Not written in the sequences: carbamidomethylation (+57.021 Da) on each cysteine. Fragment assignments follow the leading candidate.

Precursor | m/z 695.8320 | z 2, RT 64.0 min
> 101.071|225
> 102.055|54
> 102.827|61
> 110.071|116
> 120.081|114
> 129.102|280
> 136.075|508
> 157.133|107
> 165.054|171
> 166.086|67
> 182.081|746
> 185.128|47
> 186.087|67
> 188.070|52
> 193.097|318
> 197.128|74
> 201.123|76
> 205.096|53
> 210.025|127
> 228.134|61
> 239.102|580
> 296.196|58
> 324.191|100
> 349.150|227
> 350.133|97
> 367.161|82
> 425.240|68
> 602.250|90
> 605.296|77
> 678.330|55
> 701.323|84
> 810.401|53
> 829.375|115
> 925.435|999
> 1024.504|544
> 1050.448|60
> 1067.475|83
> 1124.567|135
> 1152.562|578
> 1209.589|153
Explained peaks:
182.081 y1 +Y
239.102 y2 +G
367.161 y3 +Q
1067.475 y9
324.191 b3 +(pyro)-QIV
425.240 b4 +T
810.401 b7 +NRD
925.435 b8 +D
1024.504 b9 +V
1152.562 b10 +Q
1209.589 b11 +G
605.296 b11^2
349.150 y3-H2O
350.133 y3-NH3
1050.448 y9-NH3
197.128 a2
296.196 a3
1124.567 a10
186.087 int. QG
201.123 int. VT
228.134 int. VQ
101.071 imm(Q)
136.075 imm(Y)
Ranking:
  (pyro)-QIVTNRDDVQGY, probability 99%
PTMs: cyclisation to pyroglutamate on the N-terminus
Elemental formula: C59H91N17O22
Explained intensity: 75%
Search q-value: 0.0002
Measured neutral mass: 1389.649 Da
Order taken from the database: Q1-V3, N5-D7

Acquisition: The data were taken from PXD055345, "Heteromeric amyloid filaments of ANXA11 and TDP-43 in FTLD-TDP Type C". Sample: Homo sapiens. Sample details: material: prefrontal cortex, sarkosyl-insoluble filament extract; clinical group: FTLD-TDP type C; extract: sarkosyl-insoluble, chymotrypsin digest; fraction: 1. Proteolysis was carried out with chymotrypsin. The mass spectrometer used was Q Exactive Plus, with HCD as the fragmentation method.